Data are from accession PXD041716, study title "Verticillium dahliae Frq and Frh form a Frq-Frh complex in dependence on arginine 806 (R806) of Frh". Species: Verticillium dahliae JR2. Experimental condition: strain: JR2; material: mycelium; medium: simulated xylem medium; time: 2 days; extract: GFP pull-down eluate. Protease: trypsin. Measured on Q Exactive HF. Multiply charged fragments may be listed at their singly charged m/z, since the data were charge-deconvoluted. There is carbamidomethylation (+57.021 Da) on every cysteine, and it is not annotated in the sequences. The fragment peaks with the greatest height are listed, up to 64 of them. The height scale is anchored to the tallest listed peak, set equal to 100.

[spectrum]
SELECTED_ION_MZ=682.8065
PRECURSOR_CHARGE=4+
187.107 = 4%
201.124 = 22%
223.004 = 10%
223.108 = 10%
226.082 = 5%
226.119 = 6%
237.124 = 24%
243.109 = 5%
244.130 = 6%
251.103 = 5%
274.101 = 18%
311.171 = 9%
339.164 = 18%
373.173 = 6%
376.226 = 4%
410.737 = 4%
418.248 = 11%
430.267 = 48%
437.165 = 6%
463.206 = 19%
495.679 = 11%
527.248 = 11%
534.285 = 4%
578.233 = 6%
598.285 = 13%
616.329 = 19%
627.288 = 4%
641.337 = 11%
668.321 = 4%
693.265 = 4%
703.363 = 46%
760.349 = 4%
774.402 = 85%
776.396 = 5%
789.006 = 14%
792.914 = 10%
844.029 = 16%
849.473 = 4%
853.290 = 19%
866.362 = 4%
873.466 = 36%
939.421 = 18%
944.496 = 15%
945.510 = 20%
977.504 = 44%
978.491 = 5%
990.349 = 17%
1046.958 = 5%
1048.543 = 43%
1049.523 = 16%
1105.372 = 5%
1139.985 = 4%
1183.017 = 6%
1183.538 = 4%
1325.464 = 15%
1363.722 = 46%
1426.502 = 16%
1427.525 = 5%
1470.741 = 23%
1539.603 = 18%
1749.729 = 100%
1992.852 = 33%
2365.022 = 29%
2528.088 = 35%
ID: VTYSADVDKPLLTGYDHCDDCQR, probability 99%
Calculated mass: 2727.1905 Da
Mass error: +2.3 ppm
Explained intensity: 38%
Bonds covered: 14 of 22
Source protein: CENP-V/GFA domain-containing protein (BJF96_g9300, A0A2J8DU20)
Position in protein: 12-34
Organism: Verticillium dahliae
Neutral mass: 2727.197 Da
Peak labels: 201.124 = b2+ | 274.101 = int(SAD) | 373.173 = int(SADV) | 437.165 = int(YSAD) | 463.206 = y3+ | 495.679 = y7++ | 578.233 = y4+ | 693.265 = y5+ | 789.006 = y20+++ | 853.290 = y6+ | 866.362 = y14-H2O++ | 939.421 = y15++ | 990.349 = y7+ | 1105.372 = y8+ | 1183.017 = y20++ | 1325.464 = y10+ | 1426.502 = y11+ | 1539.603 = y12+ | 1749.729 = y14+ | 1992.852 = y16+ | 2365.022 = y20+ | 2528.088 = y21+